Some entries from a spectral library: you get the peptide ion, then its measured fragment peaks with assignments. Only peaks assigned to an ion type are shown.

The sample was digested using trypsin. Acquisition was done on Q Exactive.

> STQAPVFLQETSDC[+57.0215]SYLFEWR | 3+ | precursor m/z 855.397
120.081|204 immonium F;136.075|456 immonium Y;169.133|528 internal-PV-CO
171.076|331 b2-H2O;175.119|501 y1;197.129|525 internal-PV
200.103|149 internal-QA;242.150|224 internal-LQ;258.109|137 internal-QE
299.136|201 b3-H2O;317.147|246 b3;344.197|257 internal-PVF
361.198|1000 y2;388.183|412 b4;415.237|154 internal-APVF
490.242|445 y3;637.311|824 y4;731.374|154 b7
750.394|394 y5;913.458|309 y6;1000.492|451 y7
1160.518|455 y8;1275.540|189 y9;1362.580|387 y10
1463.628|362 y11
P(correct): 0.99

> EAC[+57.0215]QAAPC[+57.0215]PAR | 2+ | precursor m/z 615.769
133.043|297 immonium C(cam);173.092|114 a2;175.119|140 y1
183.076|39 b2-H2O;200.103|79 internal-QA;201.087|73 b2
258.091|73 internal-PC[+57.0215];289.096|233 internal-C[+57.0215]Q;300.650|44 y5++
326.182|119 y3-NH3;343.107|317 b3-H2O;343.209|180 y3
360.133|186 internal-AC[+57.0215]Q;361.117|79 b3;471.165|100 b4-H2O
542.203|75 b5-H2O;560.213|49 b5;583.266|71 y5-NH3
600.292|1000 y5;671.329|495 y6;742.366|576 y7
853.400|75 y8-NH3;870.426|271 y8;1030.454|71 y9
P(correct): 0.99